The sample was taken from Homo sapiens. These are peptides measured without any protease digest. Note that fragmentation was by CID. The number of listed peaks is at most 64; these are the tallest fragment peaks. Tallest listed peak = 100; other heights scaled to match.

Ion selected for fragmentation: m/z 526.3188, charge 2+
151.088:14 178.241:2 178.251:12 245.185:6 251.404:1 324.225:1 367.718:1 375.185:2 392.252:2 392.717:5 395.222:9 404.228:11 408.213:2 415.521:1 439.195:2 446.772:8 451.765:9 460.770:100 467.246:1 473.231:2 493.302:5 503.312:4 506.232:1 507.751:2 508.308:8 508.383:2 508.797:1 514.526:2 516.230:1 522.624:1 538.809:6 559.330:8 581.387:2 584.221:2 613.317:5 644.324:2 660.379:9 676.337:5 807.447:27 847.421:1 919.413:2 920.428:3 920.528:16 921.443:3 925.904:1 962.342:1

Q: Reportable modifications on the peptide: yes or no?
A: No, none to report.

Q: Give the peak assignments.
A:
ion	m/z
y2	245.185
y3	392.252
y4	493.302
b5	559.330
b6	660.379
b7	807.447
b7++	404.228
b8	920.528
b8++	460.770
b7-H2O++	395.222
b8-H2O++	451.765

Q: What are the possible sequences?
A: RFLAATFLL
Assignment confidence: confident

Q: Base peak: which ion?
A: m/z 460.770 is assigned as b8++, that is, the first 8 residues (RFLAATFL), charge 2+.

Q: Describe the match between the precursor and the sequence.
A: The expected m/z is 526.3186, making the error +0.4 ppm.

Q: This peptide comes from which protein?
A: NPC intracellular cholesterol transporter 2 (NPC2, P61916), residues 2 to 10.

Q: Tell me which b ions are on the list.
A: b5, b6, b7 and b8.